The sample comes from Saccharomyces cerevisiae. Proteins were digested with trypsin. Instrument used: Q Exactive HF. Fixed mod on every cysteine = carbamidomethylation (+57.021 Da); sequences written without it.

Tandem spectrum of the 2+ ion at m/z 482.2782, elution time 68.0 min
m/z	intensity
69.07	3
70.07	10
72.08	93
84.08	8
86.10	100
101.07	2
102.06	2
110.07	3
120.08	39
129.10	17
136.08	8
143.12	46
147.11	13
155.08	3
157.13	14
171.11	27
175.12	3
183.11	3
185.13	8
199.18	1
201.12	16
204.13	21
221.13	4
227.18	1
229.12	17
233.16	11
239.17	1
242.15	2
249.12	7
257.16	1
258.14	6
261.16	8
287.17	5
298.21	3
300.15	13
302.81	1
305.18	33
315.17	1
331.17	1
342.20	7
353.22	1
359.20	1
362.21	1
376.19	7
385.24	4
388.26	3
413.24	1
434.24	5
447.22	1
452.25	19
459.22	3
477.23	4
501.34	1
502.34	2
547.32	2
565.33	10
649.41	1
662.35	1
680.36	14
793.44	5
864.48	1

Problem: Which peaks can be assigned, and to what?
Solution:
  147.11 y1 +K
  204.13 y2 +G
  305.18 y3 +T
  452.25 y4 +F
  565.33 y5 +I
  680.36 y6 +D
  793.44 y7 +I
  864.48 y8 +A
  171.11 b2 +VA
  129.10 y1-H2O
  287.17 y3-H2O
  434.24 y4-H2O
  547.32 y5-H2O
  662.35 y6-H2O
  143.12 a2
  157.13 internal-AI-CO
  185.13 internal-AI
  201.12 internal-ID-CO
  221.13 internal-FT-CO
  229.12 internal-ID
  233.16 internal-IF-CO
  249.12 internal-FT
  261.16 internal-IF
  300.15 internal-AID
  342.20 internal-IDI
  362.21 internal-IFT
  376.19 internal-DIF
  413.24 internal-AIDI
  477.23 internal-DIFT
  72.08 immonium V
  84.08 immonium K-NH3
  86.10 immonium L/I
  120.08 immonium F

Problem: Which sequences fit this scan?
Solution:
1. VAIDIFTGK, 99%

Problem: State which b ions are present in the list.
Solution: b2.